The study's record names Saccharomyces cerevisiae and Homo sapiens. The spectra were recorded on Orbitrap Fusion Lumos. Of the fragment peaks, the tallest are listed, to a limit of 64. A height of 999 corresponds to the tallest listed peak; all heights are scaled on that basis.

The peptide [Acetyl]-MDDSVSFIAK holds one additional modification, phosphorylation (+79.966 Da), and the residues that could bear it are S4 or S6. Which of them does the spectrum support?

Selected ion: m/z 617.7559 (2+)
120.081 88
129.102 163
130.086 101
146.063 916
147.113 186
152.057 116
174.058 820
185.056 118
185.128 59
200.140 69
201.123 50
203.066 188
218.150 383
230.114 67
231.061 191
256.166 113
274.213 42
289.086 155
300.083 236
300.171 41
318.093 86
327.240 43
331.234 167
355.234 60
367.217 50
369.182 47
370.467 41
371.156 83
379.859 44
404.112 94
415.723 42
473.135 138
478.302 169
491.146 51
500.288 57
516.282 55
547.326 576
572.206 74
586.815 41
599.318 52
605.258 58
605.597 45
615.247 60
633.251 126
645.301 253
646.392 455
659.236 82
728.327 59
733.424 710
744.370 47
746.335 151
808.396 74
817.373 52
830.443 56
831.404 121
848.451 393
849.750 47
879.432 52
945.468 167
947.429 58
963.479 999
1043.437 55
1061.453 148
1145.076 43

The site is S6, and the peptide is written [Acetyl]-MDDSVS[Phospho]FIAK. What is seen for b4 at 491.146, y5 at 645.301 and y6 at 744.370 fits S6 and does not fit S4.

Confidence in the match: 99%
Peaks accounted for:
m/z 963.479: y9-H3PO4
m/z 146.063: a1
m/z 174.058: b1
m/z 733.424: y7-H3PO4
m/z 547.326: y5-H3PO4
m/z 646.392: y6-H3PO4
m/z 848.451: y8-H3PO4
m/z 218.150: y2
m/z 645.301: y5
m/z 300.083: DDS-H2O internal
m/z 231.061: DD internal
m/z 203.066: DS internal
m/z 147.113: y1
m/z 478.302: y4
m/z 331.234: y3
m/z 129.102: y1-H2O
m/z 289.086: b2
m/z 1061.453: y9
m/z 473.135: b4-H2O
m/z 831.404: y7
m/z 185.056: DS-H2O internal
m/z 130.086: y1-NH3
m/z 404.112: b3
m/z 120.081: immonium F
m/z 318.093: DDS internal
m/z 659.236: b6-H3PO4
m/z 572.206: b5-H2O
m/z 200.140: y2-H2O
m/z 185.128: IA internal
m/z 1043.437: y9-H2O
m/z 491.146: b4
m/z 367.217: y7-H3PO4++
m/z 201.123: y2-NH3
m/z 744.370: y6